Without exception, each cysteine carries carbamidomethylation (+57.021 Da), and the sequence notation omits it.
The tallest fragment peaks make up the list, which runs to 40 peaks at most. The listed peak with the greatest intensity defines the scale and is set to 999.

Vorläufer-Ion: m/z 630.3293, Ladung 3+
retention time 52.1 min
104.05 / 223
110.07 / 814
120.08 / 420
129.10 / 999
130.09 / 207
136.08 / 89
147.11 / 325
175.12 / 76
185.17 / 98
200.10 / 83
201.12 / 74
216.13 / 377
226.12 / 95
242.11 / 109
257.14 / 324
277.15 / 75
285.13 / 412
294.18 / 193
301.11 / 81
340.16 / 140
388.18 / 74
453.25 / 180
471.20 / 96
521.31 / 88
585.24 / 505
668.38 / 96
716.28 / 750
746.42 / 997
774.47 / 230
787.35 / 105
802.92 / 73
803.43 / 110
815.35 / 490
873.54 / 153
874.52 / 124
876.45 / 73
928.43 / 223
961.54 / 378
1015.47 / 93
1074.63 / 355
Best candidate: HFGENMVISKPQNLFK
Certainty: 99%
PTMs: none
Precursor mass error: -0.2 ppm
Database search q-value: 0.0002
Species: Mus musculus
Measured neutral mass: 1887.966 Da
Interpreted peaks:
104.05 → immonium M
110.07 → immonium H
120.08 → immonium F
129.10 → y1-H2O
130.09 → y1-NH3
147.11 → y1
201.12 → IS internal
216.13 → SK internal
226.12 → PQ internal
257.14 → a2
277.15 → y2-NH3
285.13 → b2
294.18 → y2
301.11 → GEN internal
340.16 → PQN internal
453.25 → PQNL internal
471.20 → b4
521.31 → y4
585.24 → b5
716.28 → b6
746.42 → y6
787.35 → a7
802.92 → y14++
815.35 → b7
874.52 → y7
876.45 → y15++
928.43 → b8
961.54 → y8
1015.47 → b9
1074.63 → y9

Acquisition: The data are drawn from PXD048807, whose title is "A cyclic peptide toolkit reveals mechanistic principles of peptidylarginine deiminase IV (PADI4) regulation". organism=Mus musculus. Conditions of this sample: strain: E14 mouse embryonic stem cells; material: cell lysate; genotype: stable expression of human PADI4; extract: cyclic peptide pull-down. Protein cleavage by trypsin. Run on Q Exactive, fragmented with HCD.